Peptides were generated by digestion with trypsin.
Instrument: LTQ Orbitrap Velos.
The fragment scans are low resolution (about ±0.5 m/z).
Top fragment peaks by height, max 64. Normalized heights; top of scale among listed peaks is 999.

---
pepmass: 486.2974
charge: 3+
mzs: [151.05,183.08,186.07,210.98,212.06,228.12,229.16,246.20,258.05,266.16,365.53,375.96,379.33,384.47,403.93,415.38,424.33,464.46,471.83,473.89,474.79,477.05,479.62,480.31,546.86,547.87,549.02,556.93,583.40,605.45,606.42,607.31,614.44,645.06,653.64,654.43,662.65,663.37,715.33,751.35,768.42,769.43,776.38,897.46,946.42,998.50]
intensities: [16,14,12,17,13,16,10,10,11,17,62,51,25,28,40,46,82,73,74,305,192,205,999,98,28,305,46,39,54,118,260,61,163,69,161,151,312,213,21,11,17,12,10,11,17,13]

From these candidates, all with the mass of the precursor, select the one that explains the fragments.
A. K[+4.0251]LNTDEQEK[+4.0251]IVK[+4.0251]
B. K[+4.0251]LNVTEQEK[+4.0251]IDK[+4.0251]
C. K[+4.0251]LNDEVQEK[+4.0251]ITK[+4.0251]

Option: B; peptide: K[+4.0251]LNVTEQEK[+4.0251]IDK[+4.0251]. Matched b and y fragment ions: 7 for A, 14 for B and 11 for C.

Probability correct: 99%
Explained peaks: 375.96 (y6-H2O++), 379.33 (y3), 473.89 (b8++), 480.31 (prec-H2O+++), 606.42 (y10++), 645.06 (b11-H2O++), 653.64 (b11++ or y11-H2O++), 662.65 (y11++), 768.42 (y6)